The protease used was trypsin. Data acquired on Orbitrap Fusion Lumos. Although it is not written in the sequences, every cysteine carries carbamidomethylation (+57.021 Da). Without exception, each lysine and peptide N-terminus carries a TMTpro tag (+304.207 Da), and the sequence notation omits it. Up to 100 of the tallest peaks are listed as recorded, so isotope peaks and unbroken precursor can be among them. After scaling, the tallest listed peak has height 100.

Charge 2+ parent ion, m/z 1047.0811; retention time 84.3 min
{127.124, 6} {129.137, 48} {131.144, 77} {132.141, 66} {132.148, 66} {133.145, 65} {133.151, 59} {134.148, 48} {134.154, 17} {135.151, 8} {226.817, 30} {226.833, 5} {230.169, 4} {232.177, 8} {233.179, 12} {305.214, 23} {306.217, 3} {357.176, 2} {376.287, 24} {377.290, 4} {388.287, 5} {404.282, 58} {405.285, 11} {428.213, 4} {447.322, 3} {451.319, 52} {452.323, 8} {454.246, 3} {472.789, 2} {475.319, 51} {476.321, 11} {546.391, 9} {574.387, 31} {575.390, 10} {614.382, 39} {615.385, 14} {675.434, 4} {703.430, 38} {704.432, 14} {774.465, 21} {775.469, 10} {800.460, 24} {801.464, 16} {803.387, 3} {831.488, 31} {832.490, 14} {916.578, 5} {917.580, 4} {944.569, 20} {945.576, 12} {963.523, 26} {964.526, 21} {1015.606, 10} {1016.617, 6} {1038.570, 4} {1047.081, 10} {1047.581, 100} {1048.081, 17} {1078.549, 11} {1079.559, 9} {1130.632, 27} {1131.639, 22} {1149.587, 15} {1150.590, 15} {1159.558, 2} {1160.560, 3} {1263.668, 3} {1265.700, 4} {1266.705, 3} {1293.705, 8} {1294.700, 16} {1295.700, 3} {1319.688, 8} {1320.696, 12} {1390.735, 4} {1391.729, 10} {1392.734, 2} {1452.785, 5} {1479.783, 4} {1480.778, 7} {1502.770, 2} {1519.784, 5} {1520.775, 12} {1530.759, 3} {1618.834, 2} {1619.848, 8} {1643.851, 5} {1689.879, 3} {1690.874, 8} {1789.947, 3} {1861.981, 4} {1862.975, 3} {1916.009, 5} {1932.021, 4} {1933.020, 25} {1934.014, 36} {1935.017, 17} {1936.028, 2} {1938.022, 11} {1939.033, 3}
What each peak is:
- 451.319: y1
- 614.382: y2
- 800.460: y3
- 963.523: y4
- 1078.549: y5
- 1149.587: y6
- 1319.688: y8
- 1390.735: y9
- 1519.784: y10
- 1618.834: y11
- 1689.879: y12
- 404.282: b1
- 475.319: b2
- 574.387: b3
- 703.430: b4
- 774.465: b5
- 831.488: b6
- 944.569: b7
- 1015.606: b8
- 1130.632: b9
- 1293.705: b10
- 1479.783: b11
- 376.287: a1
- 447.322: a2
- 546.391: a3
- 675.434: a4
- 916.578: a7
- 1265.700: a10
- 1038.570: parent-NH3^2
- 1047.081: parent^2
- 357.176: int. VEAG
- 305.214: whole tag
- 127.124: reporter
- 129.137: reporter
- 131.144: reporter
- 132.141: reporter
- 132.148: reporter
- 133.145: reporter
- 133.151: reporter
- 134.148: reporter
- 134.154: reporter
- 135.151: reporter
- 306.217: whole tag 13C
- 377.290: a1 13C
- 405.285: b1 13C
- 452.323: y1 13C
- 476.321: b2 13C
- 575.390: b3 13C
- 615.385: y2 13C
- 704.432: b4 13C
- 775.469: b5 13C
- 801.464: y3 13C
- 832.490: b6 13C
- 917.580: a7 13C
- 945.576: b7 13C
- 964.526: y4 13C
- 1016.617: b8 13C
- 1079.559: y5 13C
- 1131.639: b9 13C
- 1150.590: y6 13C
- 1266.705: a10 13C
- 1320.696: y8 13C
- 1480.778: b11 13C
Best candidate: VAVEAGIADYWYK - 0.99
Molecular formula: C87[13C]14H151N17[15N]4O26; Theoretical neutral mass: 2092.1490 Da; Cleavages seen: 12 of 12; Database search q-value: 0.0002; Precursor neutral mass: 2092.148 Da